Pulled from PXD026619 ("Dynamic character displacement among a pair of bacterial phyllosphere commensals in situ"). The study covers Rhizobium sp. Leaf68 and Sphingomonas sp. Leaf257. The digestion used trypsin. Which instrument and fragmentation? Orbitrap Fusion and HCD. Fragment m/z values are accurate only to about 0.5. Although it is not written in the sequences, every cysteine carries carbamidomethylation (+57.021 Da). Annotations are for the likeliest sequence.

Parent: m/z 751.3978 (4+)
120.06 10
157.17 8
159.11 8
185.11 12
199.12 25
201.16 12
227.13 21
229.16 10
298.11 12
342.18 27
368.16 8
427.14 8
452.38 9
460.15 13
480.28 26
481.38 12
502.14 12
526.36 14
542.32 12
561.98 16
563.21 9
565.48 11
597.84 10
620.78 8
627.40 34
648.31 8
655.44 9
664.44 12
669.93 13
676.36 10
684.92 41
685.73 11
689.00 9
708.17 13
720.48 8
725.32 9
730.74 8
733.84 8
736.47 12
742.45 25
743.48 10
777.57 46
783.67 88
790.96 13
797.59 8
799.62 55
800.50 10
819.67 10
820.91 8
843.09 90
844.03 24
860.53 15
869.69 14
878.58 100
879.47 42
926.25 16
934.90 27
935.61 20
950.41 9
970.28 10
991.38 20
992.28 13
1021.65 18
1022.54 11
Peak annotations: 561.98 [y11^2+]; 684.92 [y13^2+]; 742.45 [y14^2+]; 799.62 [y15^2+]; 843.09 [y16^2+]; 878.58 [y17^2+]; 934.90 [y18^2+]; 991.38 [y19^2+]; 783.67 [y23^3+]; 227.13 [b2]; 342.18 [b3]; 526.36 [b5]; 655.44 [b6]; 950.41 [b9]; 1021.65 [b10]; 199.12 [a2]; 627.40 [y12^2+ or a6]; 1022.54 [b10 iso1]
Peptide call: LLDLAEPPTAILASNDDMAAATVAVAHRR
Reliability: 0.70
Other candidates: LLDLAEPPTAIIASNDDMAAATVAVAHRR (0.30)
Measured neutral mass: 3001.562 Da